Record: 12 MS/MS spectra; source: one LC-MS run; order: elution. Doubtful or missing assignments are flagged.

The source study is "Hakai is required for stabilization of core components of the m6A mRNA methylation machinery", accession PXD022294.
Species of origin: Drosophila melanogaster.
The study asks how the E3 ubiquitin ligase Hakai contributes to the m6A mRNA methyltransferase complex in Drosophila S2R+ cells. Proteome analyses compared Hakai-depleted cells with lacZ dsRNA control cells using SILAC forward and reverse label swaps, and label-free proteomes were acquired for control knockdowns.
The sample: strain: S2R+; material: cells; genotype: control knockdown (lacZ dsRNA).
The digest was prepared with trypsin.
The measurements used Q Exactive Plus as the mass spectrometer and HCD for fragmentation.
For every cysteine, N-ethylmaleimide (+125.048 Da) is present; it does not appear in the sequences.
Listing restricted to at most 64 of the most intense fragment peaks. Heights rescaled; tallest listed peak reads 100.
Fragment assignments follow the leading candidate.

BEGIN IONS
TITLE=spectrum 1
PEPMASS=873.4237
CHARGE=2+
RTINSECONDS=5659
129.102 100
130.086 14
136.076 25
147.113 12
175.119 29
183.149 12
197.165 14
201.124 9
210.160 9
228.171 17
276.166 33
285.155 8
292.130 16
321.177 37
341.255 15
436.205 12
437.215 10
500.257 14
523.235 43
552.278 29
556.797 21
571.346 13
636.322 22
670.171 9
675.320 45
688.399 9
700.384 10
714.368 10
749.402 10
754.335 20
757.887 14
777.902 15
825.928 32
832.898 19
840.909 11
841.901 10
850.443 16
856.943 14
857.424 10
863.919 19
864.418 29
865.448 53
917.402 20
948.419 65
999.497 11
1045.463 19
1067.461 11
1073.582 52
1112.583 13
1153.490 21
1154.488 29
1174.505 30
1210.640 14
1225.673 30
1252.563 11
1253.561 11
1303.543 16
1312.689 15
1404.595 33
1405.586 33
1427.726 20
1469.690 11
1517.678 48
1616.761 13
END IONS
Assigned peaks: 175.12 y1 +R, 276.17 y2 +T, 552.28 y4 +FE, 754.34 y6 +SD, 917.40 y7 +Y, 1045.46 y8 +Q, 523.24 y8^2+, 1174.51 y9 +E, 1303.54 y10 +E, 1404.60 y11 +T, 1517.68 y12 +L, 1616.76 y13 +V, 228.17 b2 +KV, 341.26 b3 +L, 571.35 b5 +TE, 700.38 b6 +E, 1469.69 b12, 210.16 b2-18, 863.92 precursor-18^2+, 864.42 precursor-17^2+, 136.08 imm. Y
First choice: KVLTEEQYSDFETR isolated at M+1
Reliability: near certain
Could also be: nothing close
PTMs: none | Chemical formula: C76H117N19O28

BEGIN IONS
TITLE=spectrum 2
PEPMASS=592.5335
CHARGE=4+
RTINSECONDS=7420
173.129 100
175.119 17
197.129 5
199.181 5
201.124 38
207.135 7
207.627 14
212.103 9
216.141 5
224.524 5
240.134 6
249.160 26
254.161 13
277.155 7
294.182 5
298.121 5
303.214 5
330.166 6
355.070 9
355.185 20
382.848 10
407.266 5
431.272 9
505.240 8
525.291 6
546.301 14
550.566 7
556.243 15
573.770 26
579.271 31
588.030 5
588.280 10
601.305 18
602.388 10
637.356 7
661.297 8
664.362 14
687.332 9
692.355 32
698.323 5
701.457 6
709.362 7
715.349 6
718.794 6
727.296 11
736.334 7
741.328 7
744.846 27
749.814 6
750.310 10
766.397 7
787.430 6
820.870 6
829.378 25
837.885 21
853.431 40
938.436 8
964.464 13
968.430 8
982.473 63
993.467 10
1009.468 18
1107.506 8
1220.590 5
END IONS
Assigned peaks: 175.12 y1 +R, 303.21 y2 +K, 431.27 y3 +Q, 216.14 y3^2+, 546.30 y4 +D, 709.36 y5 +Y, 355.19 y5^2+, 938.44 y7 +ND, 1009.47 y8 +A, 505.24 y8^2+, 573.77 y9^2+ +H, 382.85 y9^3+, 687.33 y11^2+ +NL, 744.85 y12^2+ +D, 837.89 y13^2+ +W, 254.16 b2 +RP, 579.27 b4 +PC, 692.36 b5 +I, 993.47 b7 +WD, 1107.51 b8 +N, 1220.59 b9 +L, 829.38 b13^2+, 968.43 b15^2+ +YD, 207.63 y3-17^2+, 736.33 y12-17^2+, 820.87 b13-17^2+, 664.36 a5, 588.03 precursor-17^4+, 588.28 precursor-17^4+ isotope
First choice: RPPCIWDNLHANDYDQKR isolated at M+1
Reliability: near certain
Could also be: nothing close
PTMs: only the fixed ones | Chemical formula: C103H152N32O31S

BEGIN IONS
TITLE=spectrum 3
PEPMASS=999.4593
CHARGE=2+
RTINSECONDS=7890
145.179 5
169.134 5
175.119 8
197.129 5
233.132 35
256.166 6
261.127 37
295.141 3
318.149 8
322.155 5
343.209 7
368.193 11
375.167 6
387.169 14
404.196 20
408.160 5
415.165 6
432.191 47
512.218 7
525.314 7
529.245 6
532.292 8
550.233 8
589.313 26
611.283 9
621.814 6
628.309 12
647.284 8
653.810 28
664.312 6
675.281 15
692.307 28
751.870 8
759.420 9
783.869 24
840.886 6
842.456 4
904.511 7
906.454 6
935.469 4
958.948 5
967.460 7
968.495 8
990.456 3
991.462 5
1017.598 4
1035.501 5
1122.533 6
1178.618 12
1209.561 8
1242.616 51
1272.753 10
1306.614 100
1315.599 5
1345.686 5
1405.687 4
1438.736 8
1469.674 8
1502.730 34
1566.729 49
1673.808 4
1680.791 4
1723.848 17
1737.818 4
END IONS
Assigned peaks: 175.12 y1 +R, 906.45 y8, 1035.50 y9 +E, 1122.53 y10 +S, 1209.56 y11 +S, 1306.61 y12 +P, 653.81 y12^2+, 1469.67 y13 +Y, 1566.73 y14 +P, 783.87 y14^2+, 840.89 y15^2+ +N, 261.13 b2 +M(+15.99)L, 318.15 b3 +G, 432.19 b4 +N, 529.25 b5 +P, 692.31 b6 +Y, 197.13 b2-64, 368.19 b4-64, 415.17 b4-17, 512.22 b5-17, 628.31 b6-64, 675.28 b6-17, 233.13 a2, 404.20 a4, 664.31 a6, 967.46 precursor-64^2+, 990.46 precursor-18^2+, 375.17 NPY internal
First choice: M(+15.99)LGNPYPSSEM(+31.99)GLGPLMR
Reliability: toss-up
Could also be: M(+15.99)LGNPYPSSEMGLGPLM(+31.99)R, long shot
The site of the modification is ambiguous.

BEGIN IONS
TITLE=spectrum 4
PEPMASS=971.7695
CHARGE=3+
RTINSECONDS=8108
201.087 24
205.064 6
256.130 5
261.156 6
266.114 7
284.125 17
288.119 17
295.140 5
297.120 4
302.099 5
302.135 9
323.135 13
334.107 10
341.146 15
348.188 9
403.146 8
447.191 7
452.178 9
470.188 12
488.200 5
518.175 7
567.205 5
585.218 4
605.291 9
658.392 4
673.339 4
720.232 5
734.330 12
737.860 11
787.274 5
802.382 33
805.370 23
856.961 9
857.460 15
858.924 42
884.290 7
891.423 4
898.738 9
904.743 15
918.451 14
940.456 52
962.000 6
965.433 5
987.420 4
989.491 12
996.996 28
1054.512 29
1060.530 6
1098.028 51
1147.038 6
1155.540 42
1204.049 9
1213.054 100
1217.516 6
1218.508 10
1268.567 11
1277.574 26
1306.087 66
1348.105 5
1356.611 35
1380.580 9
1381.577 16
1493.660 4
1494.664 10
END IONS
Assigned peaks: 261.16 y2 +NK, 348.19 y3 +S, 605.29 y5 +EQ, 734.33 y6 +E, 805.37 y7 +A, 918.45 y8 +L, 989.49 y9 +A, 1060.53 y10 +A, 673.34 y12^2+ +RE, 737.86 y13^2+ +E, 802.38 y14^2+ +E, 858.92 y15^2+ +L, 940.46 y16^2+ +Y, 997.00 y17^2+ +L, 1054.51 y18^2+ +D, 1098.03 y19^2+ +S, 1155.54 y20^2+ +D, 1213.05 y21^2+ +D, 1277.57 y22^2+ +E, 1306.09 y23^2+ +G, 1356.61 y24^2+ +T, 904.74 y24^3+, 201.09 b2 +EA, 302.14 b3 +T, 488.20 b5 +GE, 1147.04 y20-17^2+, 1204.05 y21-18^2+, 1268.57 y22-18^2+, 1348.11 y24-17^2+, 284.13 b3-18, 341.15 b4-18, 470.19 b5-18, 585.22 b6-18, 787.27 b8-18, 965.43 precursor-18^3+, 288.12 TGE internal, 302.10 GED internal, 403.15 TGED internal
First choice: EATGEDDSDLYLEEREAALAEEQSNK isolated at M+1
Reliability: near certain
Could also be: nothing close
PTMs: none | Chemical formula: C119H186N32O53

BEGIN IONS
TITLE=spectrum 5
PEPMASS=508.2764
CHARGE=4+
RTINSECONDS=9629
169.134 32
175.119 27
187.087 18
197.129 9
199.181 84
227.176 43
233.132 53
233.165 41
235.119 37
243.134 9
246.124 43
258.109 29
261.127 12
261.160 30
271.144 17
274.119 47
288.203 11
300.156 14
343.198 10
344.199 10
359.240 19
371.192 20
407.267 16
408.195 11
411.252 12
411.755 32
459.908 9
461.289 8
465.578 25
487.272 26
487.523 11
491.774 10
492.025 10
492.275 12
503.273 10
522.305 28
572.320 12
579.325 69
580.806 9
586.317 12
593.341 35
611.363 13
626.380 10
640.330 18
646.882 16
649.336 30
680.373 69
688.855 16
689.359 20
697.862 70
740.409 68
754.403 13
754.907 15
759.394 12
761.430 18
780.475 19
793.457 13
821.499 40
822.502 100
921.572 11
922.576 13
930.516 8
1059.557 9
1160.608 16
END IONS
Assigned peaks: 175.12 y1 +R, 288.20 y2 +L, 359.24 y3 +A, 522.31 y4 +Y, 579.33 y5 +G, 680.37 y6 +T, 793.46 y7 +L, 930.52 y8 +H, 1059.56 y9 +E, 1160.61 y10 +T, 580.81 y10^2+, 649.34 y11^2+ +H, 697.86 y12^2+ +P, 465.58 y12^3+, 754.40 y13^2+ +L, 503.27 y13^3+, 261.13 b2 +M(+15.99)L, 408.20 b3 +F, 640.33 y11-18^2+, 688.86 y12-18^2+, 197.13 b2-64, 344.20 b3-64, 233.13 a2, 491.77 precursor-64^4+, 461.29 ILPH internal, 492.03 precursor-64^4+ isotope, 492.28 precursor-64^4+ 2nd isotope, 689.36 y12-18^2+ isotope, 754.91 y13^2+ isotope
First choice: M(+15.99)LFILPHTEHLTGYALR isolated at M+2
Reliability: near certain
Could also be: nothing close
PTMs: oxidation on M1 | Chemical formula: C94H146N24O24S

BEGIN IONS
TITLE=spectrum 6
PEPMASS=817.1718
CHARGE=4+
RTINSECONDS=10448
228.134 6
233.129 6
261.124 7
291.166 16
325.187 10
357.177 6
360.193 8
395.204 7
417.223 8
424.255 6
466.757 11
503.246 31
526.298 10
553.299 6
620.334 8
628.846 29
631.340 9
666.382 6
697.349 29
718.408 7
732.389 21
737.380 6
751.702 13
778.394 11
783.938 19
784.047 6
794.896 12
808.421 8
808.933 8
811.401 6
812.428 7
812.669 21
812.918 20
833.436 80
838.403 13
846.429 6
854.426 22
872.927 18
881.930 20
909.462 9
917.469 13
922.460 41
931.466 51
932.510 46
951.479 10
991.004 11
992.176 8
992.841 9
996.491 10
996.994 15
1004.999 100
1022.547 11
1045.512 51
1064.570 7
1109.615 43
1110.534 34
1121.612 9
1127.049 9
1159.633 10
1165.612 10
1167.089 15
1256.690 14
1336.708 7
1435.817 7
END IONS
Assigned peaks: 291.17 y3 +GSK, 503.25 y5 +PD, 631.34 y6 +K, 732.39 y7 +T, 833.44 y8 +T, 417.22 y8^2+, 932.51 y9 +V, 466.76 y9^2+, 1159.63 y11 +NL, 1256.69 y12 +P, 628.85 y12^2+, 909.46 b7, 1022.55 b8 +L, 1121.61 b9 +V, 1336.71 b11 +TN, 737.38 b12^2+ +H, 794.90 b13^2+ +D, 881.93 b15^2+ +SS, 931.47 b16^2+ +V, 1005.00 b17^2+ +F, 1167.09 b20^2+ +PNL, 778.39 b20^3+, 992.18 b26^3+, 620.33 y12-17^2+, 872.93 b15-18^2+, 922.46 b16-18^2+, 996.49 b17-17^2+, 812.43 precursor-18^4+, 812.67 precursor-17^4+, 228.13 LN internal, 325.19 PNL internal, 424.26 PNLV internal, 812.92 precursor-17^4+ isotope, 996.99 b17-17^2+ isotope
First choice: RLNSPCLLVTNHDSSVFPNLVTTKPDGSK isolated at M+1
Reliability: near certain
Could also be: nothing close
PTMs: only the fixed ones | Chemical formula: C142H230N40O46S

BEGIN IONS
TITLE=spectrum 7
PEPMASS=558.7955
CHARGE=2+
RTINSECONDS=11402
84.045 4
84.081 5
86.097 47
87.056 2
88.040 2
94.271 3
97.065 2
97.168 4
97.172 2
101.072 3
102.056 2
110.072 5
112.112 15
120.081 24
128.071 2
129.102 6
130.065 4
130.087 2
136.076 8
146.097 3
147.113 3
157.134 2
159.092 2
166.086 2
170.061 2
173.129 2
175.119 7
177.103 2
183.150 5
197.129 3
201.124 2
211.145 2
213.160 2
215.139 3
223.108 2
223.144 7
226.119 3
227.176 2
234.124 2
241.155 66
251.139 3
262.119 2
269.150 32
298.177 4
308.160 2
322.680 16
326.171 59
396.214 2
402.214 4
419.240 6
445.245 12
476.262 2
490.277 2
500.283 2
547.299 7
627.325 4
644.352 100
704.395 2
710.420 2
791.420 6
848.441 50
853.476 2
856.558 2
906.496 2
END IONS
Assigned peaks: 175.12 y1 +R, 419.24 y3 +PF, 490.28 y4 +A, 547.30 y5 +G, 644.35 y6 +P, 322.68 y6^2+, 791.42 y7 +F, 396.21 y7^2+, 848.44 y8 +G, 269.15 b2 +(+26.02)-EL, 326.17 b3 +G, 402.21 y3-17, 251.14 b2-18, 308.16 b3-18, 128.07 a1, 241.16 a2, 298.18 a3, 226.12 PGA internal, 84.05 imm. E-18, 86.10 imm. L/I, 102.06 imm. E, 120.08 imm. F
First choice: (+26.02)-ELGFPGAPFR
Reliability: likely
Could also be: nothing close

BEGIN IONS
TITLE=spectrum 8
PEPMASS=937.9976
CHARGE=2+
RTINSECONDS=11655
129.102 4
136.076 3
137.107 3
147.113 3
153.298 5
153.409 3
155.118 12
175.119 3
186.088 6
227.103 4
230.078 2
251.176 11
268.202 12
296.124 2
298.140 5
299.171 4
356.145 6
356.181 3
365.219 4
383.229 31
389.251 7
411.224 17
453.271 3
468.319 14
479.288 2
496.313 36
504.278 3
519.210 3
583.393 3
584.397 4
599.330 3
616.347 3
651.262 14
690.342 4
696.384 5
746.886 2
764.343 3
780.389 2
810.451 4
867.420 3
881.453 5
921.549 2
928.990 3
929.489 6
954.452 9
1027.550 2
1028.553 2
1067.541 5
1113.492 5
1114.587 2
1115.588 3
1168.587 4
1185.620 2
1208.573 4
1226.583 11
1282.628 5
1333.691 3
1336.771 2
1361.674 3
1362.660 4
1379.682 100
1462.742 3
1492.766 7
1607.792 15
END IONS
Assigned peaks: 175.12 y1 +R, 389.25 y3 +LT, 504.28 y4 +D, 780.39 y6 +FE, 867.42 y7 +S, 954.45 y8 +S, 1067.54 y9 +L, 1168.59 y10 +T, 1282.63 y11 +N, 1379.68 y12 +P, 690.34 y12^2+, 1492.77 y13 +I, 746.89 y13^2+, 1607.79 y14 +D, 268.20 b2 +(+26.02)-IK, 383.23 b3 +D, 496.31 b4 +I, 921.55 b8, 1361.67 y12-18, 1362.66 y12-17, 251.18 b2-17, 365.22 b3-18, 479.29 b4-17, 468.32 a4, 928.99 precursor-18^2+, 929.49 precursor-17^2+
First choice: (+26.02)-IKDIPNTLSSFEDLTR
Reliability: likely
Could also be: nothing close

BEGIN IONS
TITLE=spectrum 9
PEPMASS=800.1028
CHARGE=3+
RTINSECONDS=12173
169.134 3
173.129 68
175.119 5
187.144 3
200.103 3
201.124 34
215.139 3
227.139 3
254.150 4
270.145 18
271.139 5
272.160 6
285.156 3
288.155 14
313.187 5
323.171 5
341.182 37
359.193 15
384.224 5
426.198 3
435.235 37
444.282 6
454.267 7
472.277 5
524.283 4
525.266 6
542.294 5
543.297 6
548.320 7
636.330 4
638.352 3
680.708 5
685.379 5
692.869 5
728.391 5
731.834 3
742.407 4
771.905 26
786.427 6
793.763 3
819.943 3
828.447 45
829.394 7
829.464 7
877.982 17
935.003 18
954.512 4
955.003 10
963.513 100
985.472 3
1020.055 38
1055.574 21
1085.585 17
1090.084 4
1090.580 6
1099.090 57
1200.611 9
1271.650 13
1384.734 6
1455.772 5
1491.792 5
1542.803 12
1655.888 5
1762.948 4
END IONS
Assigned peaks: 175.12 y1 +R, 435.24 y3 +PY, 548.32 y4 +I, 685.38 y5 +H, 786.43 y6 +T, 1085.59 y9 +GNK, 543.30 y9^2+, 1200.61 y10 +D, 1271.65 y11 +A, 636.33 y11^2+, 1384.73 y12 +L, 692.87 y12^2+, 1455.77 y13 +A, 728.39 y13^2+, 1542.80 y14 +S, 771.91 y14^2+, 1655.89 y15 +I, 828.45 y15^2+, 877.98 y16^2+ +V, 935.00 y17^2+ +N, 963.51 y18^2+ +G, 1020.06 y19^2+ +L, 1055.57 y20^2+ +A, 1099.09 y21^2+ +S, 201.12 b2 +SL, 288.16 b3 +S, 359.19 b4 +A, 472.28 b5 +L, 742.41 b8 +GNV, 954.51 y18-18^2+, 955.00 y18-17^2+, 1090.08 y21-18^2+, 1090.58 y21-17^2+, 270.15 b3-18, 341.18 b4-18, 454.27 b5-18, 173.13 a2, 444.28 a5, 793.76 precursor-18^3+, 254.15 LSA-18 internal, 271.14 GNV internal, 272.16 LSA internal, 285.16 LGN internal, 384.22 LGNV internal
First choice: SLSALGNVISALADGNKTHIPYR isolated at M+1
Reliability: near certain
Could also be: nothing close
PTMs: none | Chemical formula: C105H173N31O33

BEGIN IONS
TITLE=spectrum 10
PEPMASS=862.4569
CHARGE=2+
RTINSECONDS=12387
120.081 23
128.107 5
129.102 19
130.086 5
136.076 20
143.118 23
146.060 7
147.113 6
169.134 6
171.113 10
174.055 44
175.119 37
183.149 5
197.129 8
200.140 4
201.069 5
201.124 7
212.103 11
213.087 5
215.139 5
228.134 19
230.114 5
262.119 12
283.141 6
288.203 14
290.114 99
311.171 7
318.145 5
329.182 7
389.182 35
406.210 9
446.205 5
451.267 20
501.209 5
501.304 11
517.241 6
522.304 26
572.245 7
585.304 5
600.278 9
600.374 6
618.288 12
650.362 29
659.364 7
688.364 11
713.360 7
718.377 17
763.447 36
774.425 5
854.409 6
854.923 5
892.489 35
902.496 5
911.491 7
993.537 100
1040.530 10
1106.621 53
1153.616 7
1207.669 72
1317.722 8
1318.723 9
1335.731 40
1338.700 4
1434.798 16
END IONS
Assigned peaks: 175.12 y1 +R, 288.20 y2 +I, 451.27 y3 +Y, 522.30 y4 +A, 650.36 y5 +Q, 763.45 y6 +L, 892.49 y7 +E, 993.54 y8 +T, 1106.62 y9 +L, 1207.67 y10 +T, 1335.73 y11 +Q, 1434.80 y12 +V, 290.11 b2 +AW(+31.99), 389.18 b3 +V, 517.24 b4 +Q, 618.29 b5 +T, 1317.72 y11-18, 659.36 y11-18^2+, 600.28 b5-18, 713.36 b6-18, 262.12 a2, 197.13 TL-18 internal, 200.14 VQ-28 internal, 212.10 QT-18 internal, 215.14 TL internal, 228.13 VQ internal, 230.11 QT internal, 311.17 VQT-18 internal, 318.15 W(+31.99)V internal, 329.18 VQT internal, 446.21 W(+31.99)VQ internal, 136.08 imm. Y, 1318.72 y11-18 isotope
First choice: AW(+31.99)VQTLTELQAYIR
Reliability: very likely
Could also be: nothing close
PTMs: dioxidation on W2 | Chemical formula: C78H122N20O24

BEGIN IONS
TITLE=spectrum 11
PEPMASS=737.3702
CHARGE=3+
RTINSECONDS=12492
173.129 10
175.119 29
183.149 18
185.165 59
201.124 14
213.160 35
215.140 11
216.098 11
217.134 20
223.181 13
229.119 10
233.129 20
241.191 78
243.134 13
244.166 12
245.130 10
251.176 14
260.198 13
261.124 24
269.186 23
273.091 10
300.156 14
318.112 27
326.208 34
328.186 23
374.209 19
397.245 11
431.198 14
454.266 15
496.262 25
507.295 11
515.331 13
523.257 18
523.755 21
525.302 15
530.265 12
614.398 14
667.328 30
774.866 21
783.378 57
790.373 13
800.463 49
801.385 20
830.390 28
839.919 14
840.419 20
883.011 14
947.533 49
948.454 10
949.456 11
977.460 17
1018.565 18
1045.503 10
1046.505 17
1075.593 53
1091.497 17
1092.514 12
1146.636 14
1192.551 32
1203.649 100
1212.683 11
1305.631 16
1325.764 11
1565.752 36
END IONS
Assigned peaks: 175.12 y1 +R, 496.26 y4 +PHS, 667.33 y6 +GN, 830.39 y7 +Y, 977.46 y8 +F, 1091.50 y9 +N, 1192.55 y10 +T, 1305.63 y11 +L, 1565.75 y13 +PY, 783.38 y13^2+, 839.92 y14^2+ +L, 213.16 b2 +VL, 328.19 b3 +D, 530.27 b5 +AM, 774.87 y13-17^2+, 1046.51 y18-17^2+, 185.17 a2, 300.16 LDA internal, 318.11 DAM internal, 374.21 LPY internal, 431.20 LDAM internal, 840.42 y14^2+ isotope
First choice: VLDAMLPYLTNFYGNPHSR isolated at M+2
Reliability: near certain
Could also be: nothing close
PTMs: none | Chemical formula: C101H150N26O28S

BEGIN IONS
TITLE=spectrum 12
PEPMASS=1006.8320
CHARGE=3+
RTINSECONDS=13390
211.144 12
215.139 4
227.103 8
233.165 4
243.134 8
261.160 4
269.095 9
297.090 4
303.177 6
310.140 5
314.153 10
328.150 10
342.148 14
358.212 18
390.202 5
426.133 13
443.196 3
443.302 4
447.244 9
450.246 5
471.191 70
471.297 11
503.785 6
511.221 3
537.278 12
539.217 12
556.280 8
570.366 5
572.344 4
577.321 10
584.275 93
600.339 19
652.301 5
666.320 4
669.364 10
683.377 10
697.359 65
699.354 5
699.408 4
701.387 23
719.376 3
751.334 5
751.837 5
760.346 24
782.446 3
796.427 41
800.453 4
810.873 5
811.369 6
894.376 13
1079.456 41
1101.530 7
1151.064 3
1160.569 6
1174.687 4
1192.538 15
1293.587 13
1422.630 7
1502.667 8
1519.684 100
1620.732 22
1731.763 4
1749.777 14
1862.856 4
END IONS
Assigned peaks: 303.18 y2 +QR, 450.25 y3 +F, 537.28 y4 +S, 666.32 y5 +E, 894.38 y6 +C, 1079.46 y8 +AN, 1192.54 y9 +L, 1293.59 y10 +T, 1422.63 y11 +E, 1519.68 y12 +P, 760.35 y12^2+, 1620.73 y13 +T, 810.87 y13^2+, 1749.78 y14 +E, 1862.86 y15 +L, 342.15 b2 +CL, 471.19 b3 +E, 584.28 b4 +L, 697.36 b5 +I, 796.43 b6 +V, 1502.67 y12-17, 751.33 y12-18^2+, 751.84 y12-17^2+, 1731.76 y14-18, 1101.53 y18-18^2+, 1151.06 y19-18^2+, 314.15 a2, 443.20 a3, 556.28 a4, 669.36 a5, 211.14 PL internal, 215.14 TL internal, 227.10 PE internal, 233.17 LF-28 internal, 243.13 LE internal, 261.16 LF internal, 310.14 ETP-18 internal, 328.15 ETP internal, 358.21 PLF internal, 390.20 FLE internal, 471.30 PLFL internal, 600.34 PLFLE internal, 701.39 PLFLET internal, 811.37 y13^2+ isotope
First choice: CLELIVPLFLETPETLANCESFQR isolated at M+3
Reliability: near certain
Could also be: nothing close
PTMs: only the fixed ones | Chemical formula: C136H211N31O42S2